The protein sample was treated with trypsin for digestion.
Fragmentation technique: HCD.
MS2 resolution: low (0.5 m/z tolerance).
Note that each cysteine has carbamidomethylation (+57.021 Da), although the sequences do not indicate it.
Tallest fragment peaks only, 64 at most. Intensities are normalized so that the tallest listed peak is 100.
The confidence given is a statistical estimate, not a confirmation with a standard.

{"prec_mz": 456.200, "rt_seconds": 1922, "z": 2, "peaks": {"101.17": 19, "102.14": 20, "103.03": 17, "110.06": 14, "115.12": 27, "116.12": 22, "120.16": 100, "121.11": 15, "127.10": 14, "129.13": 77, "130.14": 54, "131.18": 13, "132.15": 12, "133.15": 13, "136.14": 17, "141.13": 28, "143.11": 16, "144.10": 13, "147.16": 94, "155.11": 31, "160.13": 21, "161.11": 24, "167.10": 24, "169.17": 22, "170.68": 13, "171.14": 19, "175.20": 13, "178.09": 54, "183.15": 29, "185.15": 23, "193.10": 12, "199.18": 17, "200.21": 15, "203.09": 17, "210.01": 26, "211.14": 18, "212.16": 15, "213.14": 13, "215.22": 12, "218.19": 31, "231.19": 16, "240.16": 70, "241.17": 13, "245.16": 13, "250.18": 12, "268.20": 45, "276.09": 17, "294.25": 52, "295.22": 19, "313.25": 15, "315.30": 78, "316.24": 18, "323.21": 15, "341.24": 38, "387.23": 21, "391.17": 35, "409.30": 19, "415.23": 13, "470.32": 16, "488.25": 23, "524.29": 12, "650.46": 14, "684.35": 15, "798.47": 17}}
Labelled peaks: immonium F (120.16), y1-H2O (129.13), y1 (147.16), b2-H2O (210.01), y2-H2O (276.09), y2 (294.25), y3 (409.30), y4 (524.29), y5 (684.35), y6 (798.47)
Suggested sequence: LNCDDFK (prob. 0.99)
Modifications: only the fixed ones
Cleavages seen: 6 of 6
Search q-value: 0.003
Precursor neutral mass: 910.385 Da
Order not fixed by the main ion series: none